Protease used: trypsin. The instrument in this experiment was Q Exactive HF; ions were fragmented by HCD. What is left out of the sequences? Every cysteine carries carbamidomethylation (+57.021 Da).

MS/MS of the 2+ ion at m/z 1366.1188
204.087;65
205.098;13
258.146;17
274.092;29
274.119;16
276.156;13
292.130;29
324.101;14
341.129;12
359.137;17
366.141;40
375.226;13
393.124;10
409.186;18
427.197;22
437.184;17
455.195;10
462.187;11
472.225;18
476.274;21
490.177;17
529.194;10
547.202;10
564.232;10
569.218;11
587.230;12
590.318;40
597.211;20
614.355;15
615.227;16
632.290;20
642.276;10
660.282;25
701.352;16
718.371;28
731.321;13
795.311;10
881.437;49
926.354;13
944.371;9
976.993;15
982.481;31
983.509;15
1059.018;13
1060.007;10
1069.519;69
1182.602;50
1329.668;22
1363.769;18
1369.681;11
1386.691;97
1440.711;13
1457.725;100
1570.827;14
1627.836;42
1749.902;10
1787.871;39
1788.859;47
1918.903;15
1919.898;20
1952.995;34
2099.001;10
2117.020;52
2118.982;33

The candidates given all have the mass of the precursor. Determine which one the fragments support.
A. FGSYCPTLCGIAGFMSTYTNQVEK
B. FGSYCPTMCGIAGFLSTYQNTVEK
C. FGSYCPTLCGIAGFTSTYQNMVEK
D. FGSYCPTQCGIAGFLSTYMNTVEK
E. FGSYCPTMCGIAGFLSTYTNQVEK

The answer is FGSYCPTMCGIAGFLSTYQNTVEK, option B. Matched b and y fragment ions: 13 for A, 23 for B, 9 for C, 11 for D and 21 for E.

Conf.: near certain
Peaks accounted for: 205.098 b2; 258.146 y2-H2O; 274.119 b3-H2O; 276.156 y2; 292.130 b3; 324.101 int. YC; 341.129 int. CPT-H2O; 359.137 int. CPT; 375.226 y3; 393.124 int. TMC; 427.197 a4; 437.184 b4-H2O; 455.195 b4; 462.187 int. MCGI; 476.274 y4; 490.177 int. CPTM; 547.202 int. PTMCG; 587.230 a5; 590.318 y5; 597.211 b5-H2O; 615.227 b5; 660.282 int. PTMCGI; 701.352 y6-NH3; 718.371 y6; 795.311 b7-H2O; 881.437 y7; 926.354 b8-H2O; 944.371 b8; 982.481 y8; 1059.018 y19++; 1069.519 y9; 1182.602 y10; 1329.668 y11; 1369.681 y12-NH3; 1386.691 y12; 1440.711 y13-NH3; 1457.725 y13; 1570.827 y14; 1627.836 y15; 1787.871 y16; 1918.903 y17; 1919.898 y17 M+1; 2099.001 y19-H2O; 2117.020 y19